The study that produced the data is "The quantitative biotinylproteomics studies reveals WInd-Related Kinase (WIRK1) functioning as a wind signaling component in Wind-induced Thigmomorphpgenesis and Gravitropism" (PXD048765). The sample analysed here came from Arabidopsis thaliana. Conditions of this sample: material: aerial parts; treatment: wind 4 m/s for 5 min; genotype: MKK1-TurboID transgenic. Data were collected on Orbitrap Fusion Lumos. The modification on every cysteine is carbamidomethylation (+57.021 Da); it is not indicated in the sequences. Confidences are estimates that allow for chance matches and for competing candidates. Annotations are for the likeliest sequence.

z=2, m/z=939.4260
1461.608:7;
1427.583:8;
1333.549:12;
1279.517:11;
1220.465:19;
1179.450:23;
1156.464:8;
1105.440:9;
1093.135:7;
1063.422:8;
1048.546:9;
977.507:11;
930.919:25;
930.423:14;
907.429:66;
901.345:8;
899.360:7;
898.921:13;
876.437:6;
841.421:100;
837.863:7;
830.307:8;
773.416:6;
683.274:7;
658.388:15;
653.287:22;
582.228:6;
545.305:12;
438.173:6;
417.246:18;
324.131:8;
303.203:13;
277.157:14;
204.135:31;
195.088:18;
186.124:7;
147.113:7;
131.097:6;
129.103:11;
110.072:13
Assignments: 110.072 Imm-H; 129.103 y1-H2O+; 147.113 y1+; 186.124 y2-H2O+; 195.088 b2+; 204.135 y2+; 303.203 y3+; 324.131 b3+; 417.246 y4+; 438.173 b4+; 545.305 y5+; 582.228 b6+; 658.388 y6+; 683.274 b7+; 773.416 y7+; 830.307 b8+; 837.863 b16++; 901.345 b9+; 907.429 parent-CH4SO++; 930.423 parent-H2O++; 930.919 parent-NH3++; 977.507 y9+; 1048.546 y10+; 1105.440 b11+; 1156.464 b12-CH4SO+; 1220.465 b12+; 1333.549 b13+; 1461.608 b14+
Suggested sequence: HGENGSTM[Oxidation]AGFDIQNVGK - 0.99
Chemical formula: C77H120N24O29S; Calculated mass: 1876.8374 Da; Matched intensity: 63%; Precursor neutral mass: 1876.837 Da; Order not fixed by the main ion series: H1-G2, G5-S6, G10-F11